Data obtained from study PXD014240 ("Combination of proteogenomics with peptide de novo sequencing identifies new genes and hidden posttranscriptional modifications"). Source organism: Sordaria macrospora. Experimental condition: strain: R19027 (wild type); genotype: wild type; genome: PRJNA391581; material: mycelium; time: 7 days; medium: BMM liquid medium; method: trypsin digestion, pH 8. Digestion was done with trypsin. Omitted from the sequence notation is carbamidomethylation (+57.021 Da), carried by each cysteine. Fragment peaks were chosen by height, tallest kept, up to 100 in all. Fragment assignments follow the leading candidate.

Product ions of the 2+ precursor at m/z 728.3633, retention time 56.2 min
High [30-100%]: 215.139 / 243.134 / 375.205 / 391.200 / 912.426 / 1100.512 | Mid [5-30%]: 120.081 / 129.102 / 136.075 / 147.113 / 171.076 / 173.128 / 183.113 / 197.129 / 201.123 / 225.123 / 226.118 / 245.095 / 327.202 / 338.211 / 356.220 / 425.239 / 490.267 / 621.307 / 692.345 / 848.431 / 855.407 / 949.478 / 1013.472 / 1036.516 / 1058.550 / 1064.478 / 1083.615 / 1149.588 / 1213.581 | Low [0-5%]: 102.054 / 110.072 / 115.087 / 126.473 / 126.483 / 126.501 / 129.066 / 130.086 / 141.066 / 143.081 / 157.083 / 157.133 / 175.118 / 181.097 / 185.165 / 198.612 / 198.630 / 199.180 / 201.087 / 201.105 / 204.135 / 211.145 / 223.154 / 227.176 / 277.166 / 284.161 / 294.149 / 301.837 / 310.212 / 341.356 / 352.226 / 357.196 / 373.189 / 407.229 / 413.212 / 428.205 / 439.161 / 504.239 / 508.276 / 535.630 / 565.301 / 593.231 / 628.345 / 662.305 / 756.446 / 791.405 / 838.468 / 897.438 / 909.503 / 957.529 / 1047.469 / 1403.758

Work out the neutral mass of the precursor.
1454.712 Da, calculated as (m/z − 1.00728) × 2.

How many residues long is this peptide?
13 amino acid residues.

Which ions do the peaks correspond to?
147.11  y1 +K
294.15  y2 +M(+15.99)
391.20  y3 +P
490.27  y4 +V
621.31  y5 +M
692.35  y6 +A
855.41  y7 +Y
428.21  y7++
912.43  y8 +G
1013.47  y9 +T
1100.51  y10 +S
1213.58  y11 +L
243.13  b2 +EI
356.22  b3 +L
129.10  y1-H2O
130.09  y1-NH3
327.20  y3-CH4SO
373.19  y3-H2O
628.35  y6-CH4SO
791.41  y7-CH4SO
848.43  y8-CH4SO
949.48  y9-CH4SO
1036.52  y10-CH4SO
1149.59  y11-CH4SO
225.12  b2-H2O
338.21  b3-H2O
425.24  b4-H2O
102.05  a1
215.14  a2
173.13  internal LS-CO
183.11  internal LS-H2O
197.13  internal VP
199.18  internal IL-CO
201.12  internal LS
227.18  internal IL
245.10  internal PM(+15.99)
136.08  imm. Y

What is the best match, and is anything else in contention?
EILSTGYAMVPM(+15.99)K - 99%

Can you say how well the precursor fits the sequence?
The calculated m/z equals 728.3647; accordingly, the error equals -2.0 ppm.

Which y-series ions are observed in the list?
y1, y2, y3, y4, y5, y6, y7, y8, y9, y10 and y11.